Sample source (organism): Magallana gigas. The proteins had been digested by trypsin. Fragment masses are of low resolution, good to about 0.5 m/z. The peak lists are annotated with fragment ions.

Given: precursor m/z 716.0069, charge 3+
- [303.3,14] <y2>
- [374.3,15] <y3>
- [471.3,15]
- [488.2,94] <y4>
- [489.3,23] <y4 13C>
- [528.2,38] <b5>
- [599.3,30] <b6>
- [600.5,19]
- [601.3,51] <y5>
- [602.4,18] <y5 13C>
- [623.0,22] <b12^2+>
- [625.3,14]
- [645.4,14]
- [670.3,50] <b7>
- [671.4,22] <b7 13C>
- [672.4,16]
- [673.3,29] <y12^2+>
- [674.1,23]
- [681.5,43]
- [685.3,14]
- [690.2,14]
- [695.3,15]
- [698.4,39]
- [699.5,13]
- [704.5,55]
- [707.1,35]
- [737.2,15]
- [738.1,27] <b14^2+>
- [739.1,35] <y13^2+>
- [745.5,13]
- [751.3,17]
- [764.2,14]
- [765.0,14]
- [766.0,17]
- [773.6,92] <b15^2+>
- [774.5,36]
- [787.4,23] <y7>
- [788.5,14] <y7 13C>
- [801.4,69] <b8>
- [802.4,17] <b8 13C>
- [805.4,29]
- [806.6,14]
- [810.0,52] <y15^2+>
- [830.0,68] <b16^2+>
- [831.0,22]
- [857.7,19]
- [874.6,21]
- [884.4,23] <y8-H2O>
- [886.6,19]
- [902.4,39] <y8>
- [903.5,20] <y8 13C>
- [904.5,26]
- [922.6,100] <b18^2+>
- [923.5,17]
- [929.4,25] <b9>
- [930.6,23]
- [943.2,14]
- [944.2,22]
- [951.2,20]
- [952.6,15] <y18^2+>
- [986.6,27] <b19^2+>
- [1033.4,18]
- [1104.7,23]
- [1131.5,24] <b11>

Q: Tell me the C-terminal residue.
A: R, arginine.

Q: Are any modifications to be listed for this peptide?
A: No, none.

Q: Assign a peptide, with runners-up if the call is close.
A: LEGDIAAMQSDLDDALNAQR - 0.99

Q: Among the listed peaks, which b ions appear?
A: b5, b6, b7, b8, b9, b11, b12, b14, b15, b16, b18 and b19.

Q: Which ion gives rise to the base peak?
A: The peak at m/z 922.6 is b18^2+: the first 18 residues (LEGDIAAMQSDLDDALNA), charge 2+.

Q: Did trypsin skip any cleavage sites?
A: Missed sites: 0.